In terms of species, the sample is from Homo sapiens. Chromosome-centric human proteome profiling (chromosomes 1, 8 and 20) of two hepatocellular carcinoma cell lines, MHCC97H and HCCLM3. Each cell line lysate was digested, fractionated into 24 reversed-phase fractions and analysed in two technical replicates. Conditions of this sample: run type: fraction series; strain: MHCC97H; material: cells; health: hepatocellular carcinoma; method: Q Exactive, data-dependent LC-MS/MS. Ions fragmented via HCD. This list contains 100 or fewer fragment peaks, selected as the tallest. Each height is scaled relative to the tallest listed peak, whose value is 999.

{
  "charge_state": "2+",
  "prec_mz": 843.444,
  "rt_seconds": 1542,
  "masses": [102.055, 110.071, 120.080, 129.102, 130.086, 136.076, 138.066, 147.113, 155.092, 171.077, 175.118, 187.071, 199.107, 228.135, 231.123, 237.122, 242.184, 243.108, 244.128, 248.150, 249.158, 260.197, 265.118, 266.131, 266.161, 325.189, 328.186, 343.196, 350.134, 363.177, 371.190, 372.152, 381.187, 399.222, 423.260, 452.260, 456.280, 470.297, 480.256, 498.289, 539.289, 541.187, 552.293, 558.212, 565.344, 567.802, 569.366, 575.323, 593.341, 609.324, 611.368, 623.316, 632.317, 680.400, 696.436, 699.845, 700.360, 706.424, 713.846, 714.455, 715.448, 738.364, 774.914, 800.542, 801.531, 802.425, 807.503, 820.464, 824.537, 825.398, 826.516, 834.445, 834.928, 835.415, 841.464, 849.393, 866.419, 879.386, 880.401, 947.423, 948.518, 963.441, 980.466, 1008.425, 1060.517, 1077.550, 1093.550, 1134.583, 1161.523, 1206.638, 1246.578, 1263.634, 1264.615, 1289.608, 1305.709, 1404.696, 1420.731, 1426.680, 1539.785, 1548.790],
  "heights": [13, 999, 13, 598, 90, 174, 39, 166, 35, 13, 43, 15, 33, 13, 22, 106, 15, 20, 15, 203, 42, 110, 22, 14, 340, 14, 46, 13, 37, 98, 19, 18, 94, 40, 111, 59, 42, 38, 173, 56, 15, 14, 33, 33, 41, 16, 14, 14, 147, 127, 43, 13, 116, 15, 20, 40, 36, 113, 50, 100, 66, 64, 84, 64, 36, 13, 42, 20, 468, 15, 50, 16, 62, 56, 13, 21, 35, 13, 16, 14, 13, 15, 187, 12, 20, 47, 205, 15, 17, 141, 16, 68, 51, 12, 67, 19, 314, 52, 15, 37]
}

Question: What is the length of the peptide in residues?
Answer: Length: 14 residues.

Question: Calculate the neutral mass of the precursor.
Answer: In daltons, 1684.873, from (m/z − 1.00728) × 2.

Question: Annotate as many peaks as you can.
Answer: 102.055 imm(E), 110.071 imm(H), 129.102 y1-H2O, 130.086 y1-NH3, 136.076 imm(Y), 147.113 y1, 187.071 internal EG, 228.135 internal IN, 242.184 y2-H2O, 243.108 internal NQ, 244.128 internal KD, 248.150 b2-H2O, 260.197 y2, 266.161 b2, 328.186 internal DVI, 343.196 internal KDV, 350.134 internal GEY, 363.177 b3-H2O, 372.152 internal NQE, 381.187 b3, 423.260 y3, 452.260 a4, 456.280 internal KDVI, 480.256 b4, 539.289 b9 2+, 552.293 y4, 565.344 a5, 567.802 b10 2+, 575.323 b5-H2O, 593.341 b5, 609.324 y5, 623.316 b11-H2O 2+, 632.317 b11 2+, 706.424 b6, 713.846 b12 2+, 738.364 y6, 774.914 y13 2+, 820.464 b7, 834.445 parent-H2O 2+, 834.928 parent-NH3 2+, 849.393 y7-NH3, 866.419 y7, 948.518 b8, 963.441 y8-NH3, 980.466 y8, 1077.550 b9, 1093.550 y9, 1134.583 b10, 1206.638 y10, 1263.634 b11, 1305.709 y11, 1420.731 y12, 1426.680 b12, 1539.785 b13

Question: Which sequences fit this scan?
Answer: HKDVIINQEGEYIK
Certainty: 0.99
Close rivals: none found

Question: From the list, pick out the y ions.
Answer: y1, y2, y3, y4, y5, y6, y7, y8, y9, y10, y11, y12 and y13.

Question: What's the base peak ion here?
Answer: That's imm(H) at m/z 110.071, in other words the immonium ion of histidine.

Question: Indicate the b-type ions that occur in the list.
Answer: b2, b3, b4, b5, b6, b7, b8, b9, b10, b11, b12 and b13.